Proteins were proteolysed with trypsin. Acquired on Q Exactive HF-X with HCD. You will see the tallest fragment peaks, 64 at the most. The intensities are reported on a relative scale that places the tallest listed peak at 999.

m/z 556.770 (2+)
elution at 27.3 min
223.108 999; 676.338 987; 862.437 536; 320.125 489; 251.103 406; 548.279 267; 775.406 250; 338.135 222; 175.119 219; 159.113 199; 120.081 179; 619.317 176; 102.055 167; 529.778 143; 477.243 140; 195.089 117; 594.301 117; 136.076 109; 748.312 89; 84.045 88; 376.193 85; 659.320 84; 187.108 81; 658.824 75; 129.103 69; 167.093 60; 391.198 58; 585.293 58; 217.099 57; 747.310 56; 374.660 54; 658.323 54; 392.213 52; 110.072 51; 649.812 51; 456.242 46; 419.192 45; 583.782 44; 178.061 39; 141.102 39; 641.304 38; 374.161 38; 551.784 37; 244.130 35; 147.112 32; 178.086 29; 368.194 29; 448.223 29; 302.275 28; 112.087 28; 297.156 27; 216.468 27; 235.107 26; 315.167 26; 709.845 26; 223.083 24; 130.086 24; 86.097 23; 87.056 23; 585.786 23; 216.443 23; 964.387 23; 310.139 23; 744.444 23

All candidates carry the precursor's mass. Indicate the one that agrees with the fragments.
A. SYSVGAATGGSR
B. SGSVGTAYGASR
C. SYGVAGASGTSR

Result: A, SYSVGAATGGSR. Count the b and y ions that match: 10 for A, 1 for B and 3 for C.

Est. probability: 0.99
Interpreted peaks:
112.087,R-NH3 immonium
136.076,Y immonium
159.113,int(SV-CO)
175.119,y1
187.108,int(SV)
223.108,a2
244.130,int(SVG)
251.103,b2
310.139,a3
315.167,int(SVGA)
320.125,b3-H2O
338.135,b3
376.193,y4
419.192,b4-H2O
477.243,y5
548.279,y6
619.317,y7
658.323,y8-H2O
676.338,y8
775.406,y9
862.437,y10